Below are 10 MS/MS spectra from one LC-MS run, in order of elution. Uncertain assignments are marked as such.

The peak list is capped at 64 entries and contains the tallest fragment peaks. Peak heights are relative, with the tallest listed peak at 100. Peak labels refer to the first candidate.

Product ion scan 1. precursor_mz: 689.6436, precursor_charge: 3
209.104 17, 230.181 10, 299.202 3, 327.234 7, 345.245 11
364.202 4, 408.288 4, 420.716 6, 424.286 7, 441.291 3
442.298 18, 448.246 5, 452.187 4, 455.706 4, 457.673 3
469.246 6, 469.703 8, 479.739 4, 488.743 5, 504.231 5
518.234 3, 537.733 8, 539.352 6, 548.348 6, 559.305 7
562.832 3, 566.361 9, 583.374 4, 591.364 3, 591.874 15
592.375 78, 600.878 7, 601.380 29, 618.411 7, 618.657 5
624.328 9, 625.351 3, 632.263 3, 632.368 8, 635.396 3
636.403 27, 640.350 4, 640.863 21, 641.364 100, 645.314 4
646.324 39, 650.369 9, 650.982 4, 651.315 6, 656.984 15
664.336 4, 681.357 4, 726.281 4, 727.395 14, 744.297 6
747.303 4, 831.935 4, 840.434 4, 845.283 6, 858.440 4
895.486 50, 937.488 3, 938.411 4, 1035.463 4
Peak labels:
* 209.104 = b2
* 327.234 = int PK[+4.0251]P
* 364.202 = y7^2
* 448.246 = y9^2
* 452.187 = b5-H3PO4
* 537.733 = b10-H3PO4^2
* 559.305 = y5
* 562.832 = y11^2
* 566.361 = int PK[+4.0251]PAPA
* 656.984 = precursor-H3PO4^3
* 727.395 = y7
* 845.283 = b8-H3PO4
* 895.486 = y9
What it could be:
  HASSS[+79.9663]PES[+79.9663]PK[+4.0251]PAPAPGSHR[+6.0201] (prob. 0.45)
  HASS[+79.9663]SPES[+79.9663]PK[+4.0251]PAPAPGSHR[+6.0201] (prob. 0.25)
  HAS[+79.9663]SSPES[+79.9663]PK[+4.0251]PAPAPGSHR[+6.0201] (prob. 0.20)
The doubt is over which residue is modified.

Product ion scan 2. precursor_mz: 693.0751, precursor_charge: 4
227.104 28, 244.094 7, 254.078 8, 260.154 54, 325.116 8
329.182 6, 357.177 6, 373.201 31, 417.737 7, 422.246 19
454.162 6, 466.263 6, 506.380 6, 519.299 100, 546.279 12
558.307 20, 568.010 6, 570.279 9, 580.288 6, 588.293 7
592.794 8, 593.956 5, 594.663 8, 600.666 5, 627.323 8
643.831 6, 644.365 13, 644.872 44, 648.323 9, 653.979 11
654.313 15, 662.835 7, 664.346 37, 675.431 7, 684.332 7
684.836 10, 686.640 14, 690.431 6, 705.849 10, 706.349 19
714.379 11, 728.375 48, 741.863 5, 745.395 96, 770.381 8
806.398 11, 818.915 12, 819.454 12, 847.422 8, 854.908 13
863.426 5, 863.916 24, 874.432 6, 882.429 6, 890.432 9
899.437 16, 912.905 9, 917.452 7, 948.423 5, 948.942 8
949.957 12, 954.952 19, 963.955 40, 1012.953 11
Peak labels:
* 227.104 = int EP
* 244.094 = int DGA
* 260.154 = y5^2
* 373.201 = y7^2
* 417.737 = b7^2
* 422.246 = y4
* 466.263 = b8^2
* 519.299 = y5
* 558.307 = b10^2
* 664.346 = b12^2
* 728.375 = b14^2
* 745.395 = y7
* 806.398 = b16-H3PO4^2
* 863.916 = b17-H3PO4^2
* 874.432 = y8
* 899.437 = b18-H3PO4^2
* 912.905 = b17^2
* 948.423 = b18^2
* 963.955 = b19-H3PO4^2
* 1012.953 = b19^2
What it could be:
  R[+6.0201]R[+6.0201]EEGPPPPSPDGAS[+79.9663]SDAEPEPPSGR[+6.0201] (prob. 0.50)
  R[+6.0201]R[+6.0201]EEGPPPPSPDGASS[+79.9663]DAEPEPPSGR[+6.0201] (prob. 0.40)
The doubt is over which residue is modified.

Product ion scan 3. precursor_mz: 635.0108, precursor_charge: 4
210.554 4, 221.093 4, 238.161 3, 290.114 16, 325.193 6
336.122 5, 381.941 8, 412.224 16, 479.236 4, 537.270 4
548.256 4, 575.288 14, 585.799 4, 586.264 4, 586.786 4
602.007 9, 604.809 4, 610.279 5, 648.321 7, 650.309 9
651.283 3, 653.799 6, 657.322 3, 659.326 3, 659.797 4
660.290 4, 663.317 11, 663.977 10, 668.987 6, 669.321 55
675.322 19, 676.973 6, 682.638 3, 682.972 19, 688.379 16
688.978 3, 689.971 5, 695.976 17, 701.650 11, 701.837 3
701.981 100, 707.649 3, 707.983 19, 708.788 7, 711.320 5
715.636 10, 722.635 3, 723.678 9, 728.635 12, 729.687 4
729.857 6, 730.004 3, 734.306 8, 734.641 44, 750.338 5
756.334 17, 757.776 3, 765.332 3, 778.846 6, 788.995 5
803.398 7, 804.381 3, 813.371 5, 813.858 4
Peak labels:
* 238.161 = y2
* 325.193 = y3
* 336.122 = b3
* 412.224 = y4
* 575.288 = y5
* 604.809 = y11-H3PO4^2
* 610.279 = y10^2
* 648.321 = y12-H3PO4^2
* 653.799 = y11^2
* 688.379 = y6
* 715.636 = y18^3
* 729.857 = y13-H3PO4^2
* 734.641 = y19^3
* 778.846 = y13^2
* 788.995 = y20^3
* 803.398 = y7
What it could be:
  DGYGGSR[+6.0201]DS[+79.9663]YSSSR[+6.0201]S[+79.9663]DLYSSGR[+6.0201] (prob. 0.25)
  DGYGGS[+79.9663]R[+6.0201]DSYSSSR[+6.0201]S[+79.9663]DLYSSGR[+6.0201] (prob. 0.20)
  DGYGGSR[+6.0201]DS[+79.9663]YSSS[+79.9663]R[+6.0201]SDLYSSGR[+6.0201] (prob. 0.15)
  DGYGGS[+79.9663]R[+6.0201]DSYSSS[+79.9663]R[+6.0201]SDLYSSGR[+6.0201] (prob. 0.15)
  another sequence or form (prob. 0.25)
The doubt is over which residue is modified.

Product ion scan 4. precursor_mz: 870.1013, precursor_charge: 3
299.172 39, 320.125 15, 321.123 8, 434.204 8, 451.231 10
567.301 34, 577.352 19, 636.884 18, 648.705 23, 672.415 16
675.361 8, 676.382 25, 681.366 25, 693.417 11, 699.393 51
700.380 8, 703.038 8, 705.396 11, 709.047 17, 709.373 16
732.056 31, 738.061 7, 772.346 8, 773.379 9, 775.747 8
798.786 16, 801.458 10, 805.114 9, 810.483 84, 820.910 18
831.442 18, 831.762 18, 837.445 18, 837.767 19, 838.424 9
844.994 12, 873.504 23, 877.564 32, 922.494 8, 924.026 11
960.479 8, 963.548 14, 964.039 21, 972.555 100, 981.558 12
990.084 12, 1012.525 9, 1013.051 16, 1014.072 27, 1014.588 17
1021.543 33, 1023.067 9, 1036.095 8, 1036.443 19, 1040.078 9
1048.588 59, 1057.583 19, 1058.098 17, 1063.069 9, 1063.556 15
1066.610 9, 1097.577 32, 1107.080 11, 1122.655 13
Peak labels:
* 299.172 = b3
* 577.352 = y10-H2O^2
* 636.884 = y11^2
* 672.415 = y6
* 810.483 = y14^2
* 837.445 = precursor-H3PO4^3
* 844.994 = y15-H3PO4^2
* 873.504 = y16-H3PO4^2
* 922.494 = y16^2
* 924.026 = y17-H3PO4^2
* 972.555 = y18-H3PO4^2
* 1021.543 = y18^2
* 1063.069 = y19-H3PO4^2
What it could be:
  GQLST[+79.9663]PTGS[+79.9663]PHLTTVHR[+6.0201]PLPPSR[+6.0201] (prob. 0.75)
  GQLS[+79.9663]TPTGS[+79.9663]PHLTTVHR[+6.0201]PLPPSR[+6.0201] (prob. 0.10)
The doubt is over which residue is modified.

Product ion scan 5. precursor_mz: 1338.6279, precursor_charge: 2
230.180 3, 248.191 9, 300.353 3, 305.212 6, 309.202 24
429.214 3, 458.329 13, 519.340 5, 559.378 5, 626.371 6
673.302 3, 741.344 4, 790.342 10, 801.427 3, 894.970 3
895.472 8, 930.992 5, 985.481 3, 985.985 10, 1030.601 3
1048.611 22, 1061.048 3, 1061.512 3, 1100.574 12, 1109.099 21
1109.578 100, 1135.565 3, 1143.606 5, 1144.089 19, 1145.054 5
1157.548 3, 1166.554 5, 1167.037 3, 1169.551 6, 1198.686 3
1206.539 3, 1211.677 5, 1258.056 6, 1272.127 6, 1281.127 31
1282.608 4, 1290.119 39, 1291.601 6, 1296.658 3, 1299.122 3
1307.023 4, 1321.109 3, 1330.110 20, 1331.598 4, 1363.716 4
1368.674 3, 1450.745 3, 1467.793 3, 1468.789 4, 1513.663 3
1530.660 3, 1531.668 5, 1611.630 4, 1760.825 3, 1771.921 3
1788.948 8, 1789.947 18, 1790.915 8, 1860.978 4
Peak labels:
* 230.180 = y2-H2O
* 248.191 = y2
* 429.214 = int PPYA
* 458.329 = y4
* 559.378 = y5
* 790.342 = b7-H3PO4
* 894.970 = y16^2
* 1030.601 = y10-H2O
* 1048.611 = y10
* 1211.677 = y11
* 1330.110 = precursor-NH3^2
* 1467.793 = y13
* 1468.789 = y13 iso1
* 1530.660 = b13-H3PO4
* 1531.668 = b13-H3PO4 iso1
* 1611.630 = b13-NH3
* 1771.921 = y16-NH3
* 1788.948 = y16
What it could be:
  EYS[+79.9663]PPYAPSHQQYPPSHATPLPK[+4.0251] (prob. 0.90)
Molecular formula: C120H167[2H]4N30O38P; Precursor error: +2.0 ppm

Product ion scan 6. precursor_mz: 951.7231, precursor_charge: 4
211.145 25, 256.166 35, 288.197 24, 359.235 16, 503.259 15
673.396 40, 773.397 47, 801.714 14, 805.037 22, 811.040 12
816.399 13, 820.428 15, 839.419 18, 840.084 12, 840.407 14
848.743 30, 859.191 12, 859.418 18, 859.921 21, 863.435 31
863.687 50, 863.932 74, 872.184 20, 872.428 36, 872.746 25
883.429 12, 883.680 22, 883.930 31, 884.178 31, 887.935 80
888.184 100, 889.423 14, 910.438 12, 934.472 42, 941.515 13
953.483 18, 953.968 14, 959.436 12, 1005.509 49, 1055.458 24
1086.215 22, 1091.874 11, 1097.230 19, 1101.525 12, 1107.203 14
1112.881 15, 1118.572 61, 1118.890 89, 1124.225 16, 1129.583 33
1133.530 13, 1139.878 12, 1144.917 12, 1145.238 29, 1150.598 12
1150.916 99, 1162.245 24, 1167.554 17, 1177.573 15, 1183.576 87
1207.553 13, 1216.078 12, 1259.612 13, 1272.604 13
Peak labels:
* 256.166 = b3
* 288.197 = y2
* 359.235 = y3
* 503.259 = y10^2
* 673.396 = y7
* 820.428 = y8
* 887.935 = y32^4
* 888.184 = y32^4 iso1
* 934.472 = y9
* 941.515 = y10-CH4SO
* 953.483 = y19^2
* 1005.509 = y10
* 1183.576 = y32^3
What it could be:
  AAIPPPVYEEQDR[+6.0201]PR[+6.0201]S[+79.9663]PTGPSNSFLANM[+15.9949]GGTVAHK[+4.0251] (prob. 0.55)
  AAIPPPVY[+79.9663]EEQDR[+6.0201]PR[+6.0201]SPTGPSNSFLANM[+15.9949]GGTVAHK[+4.0251] (prob. 0.15)
  AAIPPPVYEEQDR[+6.0201]PR[+6.0201]SPTGPSNS[+79.9663]FLANM[+15.9949]GGTVAHK[+4.0251] (prob. 0.10)
  another sequence or form (prob. 0.20)
The doubt is over which residue is modified.

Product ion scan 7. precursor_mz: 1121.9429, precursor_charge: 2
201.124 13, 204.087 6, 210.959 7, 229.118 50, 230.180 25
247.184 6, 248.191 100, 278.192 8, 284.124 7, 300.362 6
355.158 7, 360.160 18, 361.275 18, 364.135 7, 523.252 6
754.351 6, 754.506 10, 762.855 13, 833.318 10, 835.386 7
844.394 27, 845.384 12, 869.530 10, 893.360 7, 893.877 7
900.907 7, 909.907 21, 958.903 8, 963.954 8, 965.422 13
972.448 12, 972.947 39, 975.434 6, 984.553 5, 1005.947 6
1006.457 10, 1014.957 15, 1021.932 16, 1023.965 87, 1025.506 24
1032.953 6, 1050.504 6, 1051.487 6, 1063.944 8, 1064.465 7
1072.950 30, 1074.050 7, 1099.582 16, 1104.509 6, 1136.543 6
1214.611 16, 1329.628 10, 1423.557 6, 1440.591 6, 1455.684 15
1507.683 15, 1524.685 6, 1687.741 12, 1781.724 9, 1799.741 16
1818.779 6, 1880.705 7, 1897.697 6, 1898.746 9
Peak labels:
* 201.124 = a2
* 229.118 = b2
* 230.180 = y2-H2O
* 248.191 = y2
* 360.160 = b3
* 361.275 = y3
* 754.506 = y6
* 869.530 = y7
* 893.360 = y15-H3PO4^2
* 958.903 = y16-H3PO4^2
* 984.553 = y8
* 1072.950 = precursor-H3PO4^2
* 1099.582 = y9
* 1214.611 = y10
* 1329.628 = y11
* 1455.684 = y13-H3PO4
* 1897.697 = b16-H3PO4
What it could be:
  VEMYS[+79.9663]GS[+79.9663]DDDDDFNK[+4.0251]LPK[+4.0251] (prob. 0.75)
  VEMY[+79.9663]S[+79.9663]GSDDDDDFNK[+4.0251]LPK[+4.0251] (prob. 0.15)
  VEMY[+79.9663]SGS[+79.9663]DDDDDFNK[+4.0251]LPK[+4.0251] (prob. 0.05)
The doubt is over which residue is modified.

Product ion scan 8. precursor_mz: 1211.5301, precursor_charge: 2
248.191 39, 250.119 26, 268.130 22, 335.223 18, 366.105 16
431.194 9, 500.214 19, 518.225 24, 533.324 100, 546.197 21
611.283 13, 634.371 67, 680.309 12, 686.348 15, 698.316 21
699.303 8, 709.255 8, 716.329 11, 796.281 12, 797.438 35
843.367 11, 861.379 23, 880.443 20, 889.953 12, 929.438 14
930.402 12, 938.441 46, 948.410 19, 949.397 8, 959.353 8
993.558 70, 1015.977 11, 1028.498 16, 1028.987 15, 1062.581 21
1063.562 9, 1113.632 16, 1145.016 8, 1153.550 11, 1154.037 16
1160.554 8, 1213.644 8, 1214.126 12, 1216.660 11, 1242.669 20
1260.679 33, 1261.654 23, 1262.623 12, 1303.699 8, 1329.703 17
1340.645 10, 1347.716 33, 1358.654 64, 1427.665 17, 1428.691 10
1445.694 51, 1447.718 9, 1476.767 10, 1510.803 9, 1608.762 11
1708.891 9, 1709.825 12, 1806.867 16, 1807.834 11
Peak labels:
* 248.191 = y2
* 335.223 = y3
* 366.105 = int PTS[+79.9663]
* 431.194 = b4-H2O
* 518.225 = b5-H3PO4
* 533.324 = y5
* 634.371 = y6
* 716.329 = b7-H3PO4
* 797.438 = y7
* 938.441 = y17-H3PO4^2
* 959.353 = b8-H2O
* 993.558 = y9
* 1062.581 = y10-H3PO4
* 1160.554 = y10
* 1260.679 = y12-H3PO4
* 1340.645 = y12-H2O
* 1347.716 = y13-H3PO4
* 1358.654 = y12
* 1427.665 = y13-H2O
* 1445.694 = y13
* 1608.762 = y14
* 1708.891 = y16-H3PO4
* 1806.867 = y16
What it could be:
  YSPTS[+79.9663]PTYSPTS[+79.9663]PVYTPTSPK[+4.0251] (prob. 0.75)
  YS[+79.9663]PTSPTYSPTS[+79.9663]PVYTPTSPK[+4.0251] (prob. 0.15)
The doubt is over which residue is modified.

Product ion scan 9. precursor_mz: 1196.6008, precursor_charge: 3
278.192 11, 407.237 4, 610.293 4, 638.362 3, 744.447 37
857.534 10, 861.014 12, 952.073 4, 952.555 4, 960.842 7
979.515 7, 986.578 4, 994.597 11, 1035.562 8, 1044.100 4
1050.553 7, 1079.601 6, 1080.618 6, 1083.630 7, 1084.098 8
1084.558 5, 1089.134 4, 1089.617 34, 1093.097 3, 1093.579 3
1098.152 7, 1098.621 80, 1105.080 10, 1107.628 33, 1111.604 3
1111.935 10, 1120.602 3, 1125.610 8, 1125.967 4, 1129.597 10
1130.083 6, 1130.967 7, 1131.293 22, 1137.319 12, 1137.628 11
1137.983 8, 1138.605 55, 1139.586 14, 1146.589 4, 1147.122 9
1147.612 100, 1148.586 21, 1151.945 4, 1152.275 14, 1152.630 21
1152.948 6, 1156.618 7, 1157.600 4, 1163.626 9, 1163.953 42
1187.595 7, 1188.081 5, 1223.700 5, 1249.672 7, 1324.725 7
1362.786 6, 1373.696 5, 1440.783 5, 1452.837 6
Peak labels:
* 610.293 = b6-H3PO4
* 744.447 = y8
* 857.534 = y9
* 994.597 = y10
* 1105.080 = y22^2
* 1139.586 = y23-H3PO4^2
* 1163.953 = precursor-H3PO4^3
* 1223.700 = y13
* 1373.696 = b25-H3PO4^2
* 1440.783 = y27^2
What it could be:
  S[+79.9663]SPQLDPLR[+6.0201]K[+4.0251]S[+79.9663]PTMEQAVQTASAHLPAPAAVGR[+6.0201] (prob. 0.65)
  SS[+79.9663]PQLDPLR[+6.0201]K[+4.0251]S[+79.9663]PTMEQAVQTASAHLPAPAAVGR[+6.0201] (prob. 0.15)
  S[+79.9663]S[+79.9663]PQLDPLR[+6.0201]K[+4.0251]SPTMEQAVQTASAHLPAPAAVGR[+6.0201] (prob. 0.05)
  another sequence or form (prob. 0.15)
The doubt is over which residue is modified.

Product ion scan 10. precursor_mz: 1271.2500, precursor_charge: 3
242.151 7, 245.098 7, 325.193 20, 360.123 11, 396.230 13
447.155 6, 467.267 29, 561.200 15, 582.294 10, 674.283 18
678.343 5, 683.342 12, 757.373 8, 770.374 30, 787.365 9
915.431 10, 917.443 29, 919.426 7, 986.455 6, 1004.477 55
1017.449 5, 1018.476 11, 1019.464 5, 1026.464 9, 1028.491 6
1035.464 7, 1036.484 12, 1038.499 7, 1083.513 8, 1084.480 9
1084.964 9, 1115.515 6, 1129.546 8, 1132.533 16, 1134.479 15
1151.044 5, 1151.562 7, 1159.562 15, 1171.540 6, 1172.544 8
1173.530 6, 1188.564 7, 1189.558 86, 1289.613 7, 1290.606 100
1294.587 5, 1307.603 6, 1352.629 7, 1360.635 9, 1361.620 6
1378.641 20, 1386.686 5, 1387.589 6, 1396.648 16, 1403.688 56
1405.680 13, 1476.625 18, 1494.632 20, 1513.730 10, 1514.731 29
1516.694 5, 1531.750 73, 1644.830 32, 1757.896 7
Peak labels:
* 242.151 = int IQ
* 245.098 = int PM[+15.9949]
* 325.193 = y3
* 360.123 = int PM[+15.9949]D
* 396.230 = y4
* 447.155 = int PM[+15.9949]DS
* 467.267 = y5
* 561.200 = int PM[+15.9949]DSN
* 582.294 = y6
* 674.283 = int PM[+15.9949]DSNL
* 678.343 = int PNVHMV
* 683.342 = y7
* 757.373 = y15-H2O^2
* 770.374 = y8
* 917.443 = y9
* 1004.477 = y10
* 1035.464 = b20-H3PO4^2
* 1036.484 = b10-H3PO4
* 1115.515 = y11-NH3
* 1132.533 = y11
* 1151.044 = y22-NH3^2
* 1159.562 = y22^2
* 1171.540 = y12-H2O
* 1172.544 = y12-H2O iso1
* 1189.558 = y12
* 1290.606 = y13
* 1396.648 = b14-H3PO4
* 1403.688 = y14
* 1476.625 = b14-H2O
* 1494.632 = b14
* 1513.730 = y15-H2O
* 1514.731 = y15-NH3
* 1531.750 = y15
* 1644.830 = y16
What it could be:
  STST[+79.9663]PNVHMVSTTAPM[+15.9949]DSNLIQLTGQSFSTDAAGSR[+6.0201] (prob. 0.55)
  STS[+79.9663]TPNVHMVSTTAPM[+15.9949]DSNLIQLTGQSFSTDAAGSR[+6.0201] (prob. 0.20)
  S[+79.9663]TSTPNVHMVSTTAPM[+15.9949]DSNLIQLTGQSFSTDAAGSR[+6.0201] (prob. 0.10)
  ST[+79.9663]STPNVHMVSTTAPM[+15.9949]DSNLIQLTGQSFSTDAAGSR[+6.0201] (prob. 0.05)
The doubt is over which residue is modified.

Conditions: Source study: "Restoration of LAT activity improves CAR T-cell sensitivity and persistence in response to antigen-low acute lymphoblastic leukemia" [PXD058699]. The sample was sourced from Homo sapiens. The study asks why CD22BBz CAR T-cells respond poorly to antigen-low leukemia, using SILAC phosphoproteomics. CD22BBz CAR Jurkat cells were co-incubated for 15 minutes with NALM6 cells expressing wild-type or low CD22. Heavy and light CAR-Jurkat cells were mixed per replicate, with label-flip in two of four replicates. Sample details: strain: Jurkat (CD22BBz CAR clone) co-incubated with NALM6; material: cells; time: 15 min co-incubation; extract: phosphopeptides (TiO2 and Fe-NTA enrichment); fraction: high pH fraction 11. Digestion of the proteins employed trypsin. Measured on Q Exactive HF-X (HCD).